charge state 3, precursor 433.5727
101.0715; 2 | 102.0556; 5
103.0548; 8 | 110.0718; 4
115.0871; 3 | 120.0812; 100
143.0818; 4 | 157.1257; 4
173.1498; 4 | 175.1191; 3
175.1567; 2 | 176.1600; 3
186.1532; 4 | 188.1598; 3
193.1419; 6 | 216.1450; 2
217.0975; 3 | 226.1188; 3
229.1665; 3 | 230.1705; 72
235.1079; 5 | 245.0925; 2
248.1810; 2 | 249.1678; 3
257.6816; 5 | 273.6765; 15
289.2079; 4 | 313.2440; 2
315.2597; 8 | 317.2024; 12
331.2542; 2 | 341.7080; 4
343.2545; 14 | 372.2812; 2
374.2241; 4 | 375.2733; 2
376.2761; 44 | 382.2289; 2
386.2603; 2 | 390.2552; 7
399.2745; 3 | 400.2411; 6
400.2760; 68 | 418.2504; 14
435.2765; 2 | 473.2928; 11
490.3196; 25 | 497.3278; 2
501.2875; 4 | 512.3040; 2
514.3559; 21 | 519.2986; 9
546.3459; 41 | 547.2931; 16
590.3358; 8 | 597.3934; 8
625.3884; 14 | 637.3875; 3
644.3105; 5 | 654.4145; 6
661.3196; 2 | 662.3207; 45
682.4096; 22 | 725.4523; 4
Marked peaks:
mz,ion
376.2761,y1 +K[+229.1629]
490.3196,y2 +N
637.3875,y3 +F
317.2024,b1 +[+229.1629]-S
418.2504,b2 +T
547.2931,b3 +E
662.3207,b4 +D
473.2928,y2-17
400.2411,b2-18
644.3105,b4-18
289.2079,a1
390.2552,a2
519.2986,a3
102.0556,E immonium
120.0812,F immonium
230.1705,cleaved tag
Best hit: [+229.1629]-STEDFNK[+229.1629]
Certainty: 99%
Theoretical neutral mass: 1297.6920 Da | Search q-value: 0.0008 | From protein: Fibrillin-1 (Fbn1, Q61554) | Organism: Mus musculus | Neutral mass: 1297.696 Da

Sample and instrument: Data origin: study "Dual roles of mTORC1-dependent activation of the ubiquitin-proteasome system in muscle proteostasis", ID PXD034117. The sample comes from Mus musculus. Sample details: material: skeletal muscle. Peptides were generated by digestion with trypsin. Instrument: Q Exactive HF.